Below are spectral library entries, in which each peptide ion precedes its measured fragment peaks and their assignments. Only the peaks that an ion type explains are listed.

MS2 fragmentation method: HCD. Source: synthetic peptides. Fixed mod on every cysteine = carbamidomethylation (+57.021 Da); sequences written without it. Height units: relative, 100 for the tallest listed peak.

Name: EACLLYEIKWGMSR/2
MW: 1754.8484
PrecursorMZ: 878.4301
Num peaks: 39
133.04 21 Imm-C(cam)
136.07 3 Imm-Y
173.09 4 a2
175.12 9 y1
232.08 4 AC internal
242.19 4 IK internal
246.13 9 CL-CO internal
262.15 5 y2
274.12 9 CL internal
333.12 3 a3
343.11 34 b3-H2O
345.16 6 ACL internal
361.12 51 b3
387.21 8 CLL internal
393.19 4 y3
406.20 3 LYE internal
446.20 3 a4
450.21 21 y4
456.19 12 b4-H2O
458.24 3 ACLL internal
474.20 24 b4
559.29 5 a5
569.27 7 b5-H2O
585.29 10 y9(2+)
587.28 9 b5
636.29 38 y5
641.84 8 y10(2+)
747.36 4 y6-NH3
764.39 36 y6
778.39 11 y12(2+)
813.91 3 y13(2+)
814.42 5 y13(2+)+i
860.44 7 y7-NH3
869.42 18 precursor-H2O(2+)
1006.51 48 y8
1152.54 6 y9-NH3
1169.58 100 y9
1282.66 56 y10
1395.76 21 y11
Confidence in the match: very strong, 99%